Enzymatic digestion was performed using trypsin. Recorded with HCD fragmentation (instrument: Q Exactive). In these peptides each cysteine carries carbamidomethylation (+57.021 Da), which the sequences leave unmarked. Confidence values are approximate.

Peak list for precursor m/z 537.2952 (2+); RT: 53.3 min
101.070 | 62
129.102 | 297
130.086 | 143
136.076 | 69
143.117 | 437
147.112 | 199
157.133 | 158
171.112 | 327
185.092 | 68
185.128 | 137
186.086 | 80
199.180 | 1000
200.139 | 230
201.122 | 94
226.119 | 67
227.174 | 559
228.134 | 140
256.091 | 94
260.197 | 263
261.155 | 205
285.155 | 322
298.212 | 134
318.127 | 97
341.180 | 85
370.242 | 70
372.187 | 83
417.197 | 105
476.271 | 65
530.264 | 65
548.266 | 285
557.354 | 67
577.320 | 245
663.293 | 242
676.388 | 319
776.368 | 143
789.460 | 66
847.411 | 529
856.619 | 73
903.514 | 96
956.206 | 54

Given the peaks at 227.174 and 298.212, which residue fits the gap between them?
They sit 71.038 apart, and that matches alanine (A) (residue mass 71.037).

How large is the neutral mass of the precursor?
1072.576 Da, i.e. (m/z − 1.00728) × 2.

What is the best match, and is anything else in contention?
LLALDGTENK
Confidence: 99%

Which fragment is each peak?
y(1) 147.112 | y(2) 261.155 | y(5) 548.266 | y(6) 663.293 | y(8) 847.411 | b(2) 227.174 | b(3) 298.212 | y(1)-18 129.102 | y(1)-17 130.086 | y(3)-18 372.187 | a(2) 199.180 | int(LA-28) 157.133 | int(LA) 185.128
Probably mixed in: VANIVTTDIK (2+, m/z 537.31): b(2) 171.112 | y(2) 260.197 | b(3) 285.155 | y(4) 476.271 | y(5) 577.320 | y(6) 676.388 | y(8) 903.514